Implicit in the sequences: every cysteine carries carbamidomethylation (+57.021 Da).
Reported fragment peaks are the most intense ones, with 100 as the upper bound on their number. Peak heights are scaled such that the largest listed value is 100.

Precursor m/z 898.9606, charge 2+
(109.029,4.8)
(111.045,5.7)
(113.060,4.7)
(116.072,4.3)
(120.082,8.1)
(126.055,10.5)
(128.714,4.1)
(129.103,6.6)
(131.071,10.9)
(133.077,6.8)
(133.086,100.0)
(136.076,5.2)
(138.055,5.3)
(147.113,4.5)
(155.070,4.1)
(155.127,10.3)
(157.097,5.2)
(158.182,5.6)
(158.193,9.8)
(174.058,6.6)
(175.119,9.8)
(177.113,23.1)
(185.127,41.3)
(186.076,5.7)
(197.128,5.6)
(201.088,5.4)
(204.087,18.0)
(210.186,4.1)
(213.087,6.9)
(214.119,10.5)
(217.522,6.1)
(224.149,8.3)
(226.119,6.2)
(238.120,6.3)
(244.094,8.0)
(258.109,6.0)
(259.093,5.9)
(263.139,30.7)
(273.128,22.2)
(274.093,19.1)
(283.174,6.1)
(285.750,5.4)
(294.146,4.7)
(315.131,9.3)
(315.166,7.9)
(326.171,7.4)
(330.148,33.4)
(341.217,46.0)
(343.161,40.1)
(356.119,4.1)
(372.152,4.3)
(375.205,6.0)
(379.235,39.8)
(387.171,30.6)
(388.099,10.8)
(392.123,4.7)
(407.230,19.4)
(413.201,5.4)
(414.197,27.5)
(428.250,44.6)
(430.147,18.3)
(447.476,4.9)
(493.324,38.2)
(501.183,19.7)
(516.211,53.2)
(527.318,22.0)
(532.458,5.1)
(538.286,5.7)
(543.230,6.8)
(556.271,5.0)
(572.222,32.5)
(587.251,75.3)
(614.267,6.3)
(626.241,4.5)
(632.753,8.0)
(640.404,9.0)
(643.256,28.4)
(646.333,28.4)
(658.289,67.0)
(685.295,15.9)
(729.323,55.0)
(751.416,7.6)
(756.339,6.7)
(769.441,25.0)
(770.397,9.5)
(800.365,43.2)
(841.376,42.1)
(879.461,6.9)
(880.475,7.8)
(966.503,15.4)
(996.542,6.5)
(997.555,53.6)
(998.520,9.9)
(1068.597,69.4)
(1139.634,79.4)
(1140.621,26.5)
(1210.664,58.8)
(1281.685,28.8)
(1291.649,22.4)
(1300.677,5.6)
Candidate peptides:
1) [Carbamyl]-REEEAAAVAIAAAAASPR: fair, 75%
Neutral mass: 1795.907 Da
Identified fragments: y1 at 175.119 | int. AAA at 214.119 | b4 at 587.251 | b5 at 658.289 | b6 at 729.323 | b7 at 800.365 | y12 at 1068.597 | y13 at 1139.634

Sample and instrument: Sample origin: Homo sapiens. Fragment ions were generated by HCD.